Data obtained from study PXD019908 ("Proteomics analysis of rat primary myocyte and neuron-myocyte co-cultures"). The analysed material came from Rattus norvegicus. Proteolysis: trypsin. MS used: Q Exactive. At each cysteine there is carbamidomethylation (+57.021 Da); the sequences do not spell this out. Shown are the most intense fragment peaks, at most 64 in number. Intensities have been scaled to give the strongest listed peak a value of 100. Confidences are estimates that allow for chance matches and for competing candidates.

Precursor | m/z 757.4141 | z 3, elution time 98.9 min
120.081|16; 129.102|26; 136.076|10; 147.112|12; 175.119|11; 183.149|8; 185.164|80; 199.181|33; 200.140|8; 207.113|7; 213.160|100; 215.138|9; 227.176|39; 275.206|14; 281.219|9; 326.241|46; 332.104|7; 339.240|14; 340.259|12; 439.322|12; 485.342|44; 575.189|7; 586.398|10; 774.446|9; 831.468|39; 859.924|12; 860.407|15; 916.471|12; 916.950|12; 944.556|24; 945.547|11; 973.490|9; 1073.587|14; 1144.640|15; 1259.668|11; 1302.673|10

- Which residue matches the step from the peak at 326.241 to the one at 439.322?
  The observed gap, 113.081, agrees with the residue mass of leucine or isoleucine (L/I), 113.084.

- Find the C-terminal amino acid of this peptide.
  K, lysine.

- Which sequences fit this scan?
  VLLLLTDDQDAELGGMTPLKK
How sure: almost certain

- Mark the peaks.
  213.160 b2+; 185.164 a2+; 326.241 b3+; 485.342 y4+; 831.468 y8+; 227.176 LL internal; 199.181 LL-CO internal; 129.102 y1-H2O+; 944.556 y9+; 1144.640 y11+; 339.240 PLK internal; 275.206 y2+; 1073.587 y10+; 916.471 y17++; 439.322 b4+; 859.924 y16++; 340.259 LLL internal; 147.112 y1+; 1259.668 y12+; 586.398 y5+; 774.446 y7+; 215.138 LT internal; 332.104 TDD internal

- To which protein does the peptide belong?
  N-acetylglucosamine-6-sulfatase (Gns, Q32KJ5), residues 41 to 61; number of other genes with the same peptide: 1.